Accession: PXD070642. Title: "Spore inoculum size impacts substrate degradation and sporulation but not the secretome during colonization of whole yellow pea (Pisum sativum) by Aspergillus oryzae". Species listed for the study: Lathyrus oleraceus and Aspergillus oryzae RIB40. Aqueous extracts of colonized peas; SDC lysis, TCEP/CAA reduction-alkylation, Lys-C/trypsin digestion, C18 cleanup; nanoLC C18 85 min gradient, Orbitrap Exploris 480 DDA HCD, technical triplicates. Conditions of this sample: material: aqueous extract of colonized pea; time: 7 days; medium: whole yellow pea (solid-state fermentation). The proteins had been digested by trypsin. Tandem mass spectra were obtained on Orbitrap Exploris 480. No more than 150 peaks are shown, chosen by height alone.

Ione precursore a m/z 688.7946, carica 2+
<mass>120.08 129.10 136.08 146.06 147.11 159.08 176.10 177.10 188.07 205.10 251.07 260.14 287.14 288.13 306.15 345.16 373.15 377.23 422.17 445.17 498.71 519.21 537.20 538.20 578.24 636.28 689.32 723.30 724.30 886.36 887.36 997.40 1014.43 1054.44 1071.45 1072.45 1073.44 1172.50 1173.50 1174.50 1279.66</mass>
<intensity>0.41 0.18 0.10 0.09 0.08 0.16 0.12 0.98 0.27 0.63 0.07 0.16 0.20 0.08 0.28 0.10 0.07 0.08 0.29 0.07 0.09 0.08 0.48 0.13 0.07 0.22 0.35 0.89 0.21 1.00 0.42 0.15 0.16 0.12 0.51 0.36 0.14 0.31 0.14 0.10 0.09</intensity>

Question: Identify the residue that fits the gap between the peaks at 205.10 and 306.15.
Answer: The gap equals 101.05 and corresponds to threonine (T), which has a residue mass of 101.05.

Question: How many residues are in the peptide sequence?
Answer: 12 amino acid residues.

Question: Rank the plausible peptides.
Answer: GFTGQYSVDC[+57.0215]DK (very high)

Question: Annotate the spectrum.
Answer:
F immonium: 120.08
y1-H2O: 129.10
Y immonium: 136.08
y1: 147.11
int. TG: 159.08
a2: 177.10
b2: 205.10
int. TGQ: 287.14
b3-H2O: 288.13
b3: 306.15
b4-H2O: 345.16
y3: 422.17
y8-H2O²⁺: 498.71
y4: 537.20
y4 isotope: 538.20
y10-NH3²⁺: 578.24
y6: 723.30
y6 isotope: 724.30
y7: 886.36
y7 isotope: 887.36
y8-NH3: 997.40
y8: 1014.43
y9: 1071.45
y9 isotope: 1072.45
y10: 1172.50
y10 isotope: 1173.50
y10 2nd isotope: 1174.50

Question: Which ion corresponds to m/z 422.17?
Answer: The ion y3 accounts for m/z 422.17: the last 3 residues (CDK), charge 1+.

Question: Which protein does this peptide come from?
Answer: saccharopepsin (AO090003000693, Q2UKS5, Aspergillus oryzae), residues 311 to 322.